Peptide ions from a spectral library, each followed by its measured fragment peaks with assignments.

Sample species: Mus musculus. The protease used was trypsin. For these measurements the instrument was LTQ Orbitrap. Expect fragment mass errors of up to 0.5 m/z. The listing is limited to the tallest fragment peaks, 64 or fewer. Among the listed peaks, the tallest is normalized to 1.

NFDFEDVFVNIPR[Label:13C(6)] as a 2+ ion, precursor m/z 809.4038
278.22 | 0.48 <y2+>
391.32 | 0.20 <y3+>
471.18 | 0.05
476.40 | 0.23
505.42 | 0.73 <y4+>
506.54 | 0.12 <y4+ 13C>
524.28 | 0.05 <b4+>
603.83 | 0.07
604.49 | 0.38 <y5+>
605.39 | 0.09 <y5+ 13C>
653.30 | 0.13 <b5+>
654.29 | 0.06 <b5+ 13C>
733.38 | 0.05 <y6-H2O+>
734.43 | 0.05 <y6-NH3+>
743.64 | 0.04
751.62 | 0.80 <y6+>
752.55 | 0.17
754.37 | 0.06
766.44 | 0.12
768.00 | 0.09
769.34 | 0.05
786.72 | 0.07
787.59 | 0.07
791.67 | 0.19
792.41 | 0.29
793.36 | 0.05
799.99 | 0.05
800.71 | 0.20 <precursor-H2O++>
832.62 | 0.05 <y7-H2O+>
849.34 | 0.11 <b7-H2O+>
850.41 | 0.29 <y7+ or b7-NH3+>
851.50 | 0.06
863.51 | 0.06
864.44 | 0.05
867.26 | 0.34 <b7+>
868.31 | 0.12 <b7+ 13C>
965.68 | 0.29 <y8+>
966.67 | 0.06 <y8+ 13C>
996.31 | 0.05 <b8-H2O+>
997.42 | 0.13 <b8-NH3+>
998.50 | 0.05 <b8-NH3+ 13C>
1014.37 | 0.28 <b8+>
1015.49 | 0.09 <b8+ 13C>
1077.83 | 0.05
1094.79 | 0.29 <y9+>
1095.83 | 0.09 <y9+ 13C>
1096.50 | 0.10 <b9-NH3+>
1097.49 | 0.07 <b9-NH3+ 13C>
1113.48 | 0.39 <b9+>
1114.52 | 0.19 <b9+ 13C>
1142.40 | 0.18
1146.84 | 0.10
1210.55 | 0.10 <b10-NH3+>
1227.46 | 0.21 <b10+>
1228.49 | 0.10 <b10+ 13C>
1241.72 | 0.13 <y10+>
1242.62 | 0.05 <y10+ 13C>
1322.74 | 0.09 <b11-H2O+>
1323.58 | 0.21 <b11-NH3+>
1324.46 | 0.18 <b11-NH3+ 13C>
1340.47 | 1.00 <b11+>
1341.49 | 0.58 <b11+ 13C>
1356.67 | 0.23 <y11+>
1357.82 | 0.12 <y11+ 13C>
Confidence in the match: very high